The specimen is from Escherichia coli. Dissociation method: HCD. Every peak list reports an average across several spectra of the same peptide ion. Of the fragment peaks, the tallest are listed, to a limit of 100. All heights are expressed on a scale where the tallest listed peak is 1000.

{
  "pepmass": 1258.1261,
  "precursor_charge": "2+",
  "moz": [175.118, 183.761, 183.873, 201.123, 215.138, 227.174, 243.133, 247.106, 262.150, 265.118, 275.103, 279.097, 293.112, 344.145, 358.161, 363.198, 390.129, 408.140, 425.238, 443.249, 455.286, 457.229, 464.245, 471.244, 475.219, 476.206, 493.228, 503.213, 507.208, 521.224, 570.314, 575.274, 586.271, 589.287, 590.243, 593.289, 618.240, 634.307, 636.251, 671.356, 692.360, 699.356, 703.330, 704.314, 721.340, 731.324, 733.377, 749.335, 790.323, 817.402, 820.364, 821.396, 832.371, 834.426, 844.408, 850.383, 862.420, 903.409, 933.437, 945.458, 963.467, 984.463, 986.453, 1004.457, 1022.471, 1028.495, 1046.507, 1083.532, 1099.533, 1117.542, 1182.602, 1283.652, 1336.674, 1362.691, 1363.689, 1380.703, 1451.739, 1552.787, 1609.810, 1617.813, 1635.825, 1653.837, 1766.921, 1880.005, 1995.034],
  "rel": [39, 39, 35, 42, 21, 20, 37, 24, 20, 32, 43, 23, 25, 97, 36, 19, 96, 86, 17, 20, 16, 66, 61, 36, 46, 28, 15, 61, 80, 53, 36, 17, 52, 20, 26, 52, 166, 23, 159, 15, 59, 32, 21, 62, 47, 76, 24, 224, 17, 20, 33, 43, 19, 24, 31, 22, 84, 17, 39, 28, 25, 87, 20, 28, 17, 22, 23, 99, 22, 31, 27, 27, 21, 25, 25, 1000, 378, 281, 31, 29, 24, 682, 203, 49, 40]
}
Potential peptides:
1) EYDLDLITTAPTVVYEVETTSR	confident, 99%
Modified residues: none | Molecular formula: C111H175N25O41 | Calculated monoisotopic mass: 2514.2377 Da | Cleavages seen: 20 of 21 | Source protein: Elongation factor 4 (lepA, P60785) | Protein positions: 358-379
Peak assignments: 175.118 is y1; 201.123 is internal TV; 215.138 is internal IT; 227.174 is internal LI; 262.150 is y2; 265.118 is a2; 275.103 is b2-H2O; 279.097 is internal YD; 293.112 is b2; 344.145 is internal DLD; 358.161 is internal EVE; 363.198 is y3; 390.129 is b3-H2O; 408.140 is b3; 443.249 is internal DLIT; 455.286 is internal LDLI; 457.229 is internal DLDL; 464.245 is y4; 493.228 is a4; 503.213 is b4-H2O; 507.208 is internal YDLD; 521.224 is b4; 575.274 is y5-H2O; 593.289 is y5; 618.240 is b5-H2O; 636.251 is b5; 692.360 is y6; 721.340 is a6; 731.324 is b6-H2O; 749.335 is b6; 821.396 is y7; 834.426 is a7; 844.408 is b7-H2O; 862.420 is b7; 945.458 is b8-H2O; 963.467 is b8; 984.463 is y8; 1046.507 is b9-H2O; 1083.532 is y9; 1117.542 is b10-H2O; 1182.602 is y10; 1283.652 is y11; 1362.691 is y12-H2O; 1363.689 is y12-H2O M+1; 1380.703 is y12; 1451.739 is y13; 1552.787 is y14; 1635.825 is y15-H2O; 1653.837 is y15; 1766.921 is y16; 1880.005 is y17; 1995.034 is y18